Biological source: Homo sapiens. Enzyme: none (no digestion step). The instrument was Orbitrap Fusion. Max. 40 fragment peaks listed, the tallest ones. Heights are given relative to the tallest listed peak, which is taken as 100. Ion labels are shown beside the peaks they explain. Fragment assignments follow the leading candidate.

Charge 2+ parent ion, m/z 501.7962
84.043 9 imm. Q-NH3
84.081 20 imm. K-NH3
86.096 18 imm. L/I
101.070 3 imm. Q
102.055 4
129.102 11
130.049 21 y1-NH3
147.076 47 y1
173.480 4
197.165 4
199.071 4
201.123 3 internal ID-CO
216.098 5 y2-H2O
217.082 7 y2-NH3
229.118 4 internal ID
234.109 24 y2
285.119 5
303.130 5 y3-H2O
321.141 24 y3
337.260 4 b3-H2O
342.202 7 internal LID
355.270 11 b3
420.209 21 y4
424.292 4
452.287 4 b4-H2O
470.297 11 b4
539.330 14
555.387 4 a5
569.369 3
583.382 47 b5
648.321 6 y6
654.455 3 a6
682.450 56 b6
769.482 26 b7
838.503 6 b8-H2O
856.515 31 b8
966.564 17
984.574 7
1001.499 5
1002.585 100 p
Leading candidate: KLIDIVSSQ [confident]
PTMs: none; Elemental formula: C44H79N11O15; Monoisotopic mass: 1001.5757 Da; Precursor error: +2.1 ppm; Backbone bonds with an ion: 6 of 8; From protein: Serine/threonine-protein kinase Chk1 (CHEK1, O14757); Position in protein: 461-469; Protein's organism: Homo sapiens